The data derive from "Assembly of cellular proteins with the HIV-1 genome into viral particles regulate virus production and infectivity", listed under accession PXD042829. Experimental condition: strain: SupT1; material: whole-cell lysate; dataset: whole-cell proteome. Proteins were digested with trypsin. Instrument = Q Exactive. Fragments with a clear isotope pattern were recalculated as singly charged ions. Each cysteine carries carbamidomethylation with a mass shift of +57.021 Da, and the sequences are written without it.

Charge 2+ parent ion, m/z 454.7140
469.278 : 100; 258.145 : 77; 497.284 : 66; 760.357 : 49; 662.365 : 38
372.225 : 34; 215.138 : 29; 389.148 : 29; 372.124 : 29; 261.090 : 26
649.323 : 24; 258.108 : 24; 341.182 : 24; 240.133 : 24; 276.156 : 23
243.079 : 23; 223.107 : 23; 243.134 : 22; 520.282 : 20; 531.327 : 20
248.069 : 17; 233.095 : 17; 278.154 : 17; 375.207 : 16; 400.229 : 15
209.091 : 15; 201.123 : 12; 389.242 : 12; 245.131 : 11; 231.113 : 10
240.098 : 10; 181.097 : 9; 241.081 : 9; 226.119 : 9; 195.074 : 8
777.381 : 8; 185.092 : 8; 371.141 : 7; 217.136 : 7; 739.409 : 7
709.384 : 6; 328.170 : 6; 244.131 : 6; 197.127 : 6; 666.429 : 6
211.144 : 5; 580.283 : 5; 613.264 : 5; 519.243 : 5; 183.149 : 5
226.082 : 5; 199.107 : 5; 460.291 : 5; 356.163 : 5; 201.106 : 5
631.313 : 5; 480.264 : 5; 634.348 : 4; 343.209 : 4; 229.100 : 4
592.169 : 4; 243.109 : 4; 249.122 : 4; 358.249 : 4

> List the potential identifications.
MQEMLEK [0.99]

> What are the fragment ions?
mz,ion
243.079,b2-NH3
258.145,y2-H2O
276.156,y2
371.141,b3-H2O
372.124,b3-NH3
389.148,b3
389.242,y3
520.282,y4
631.313,y5-H2O
649.323,y5
760.357,y6-NH3
777.381,y6

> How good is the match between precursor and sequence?
theoretical_mz=454.7144; error=-1.0 ppm.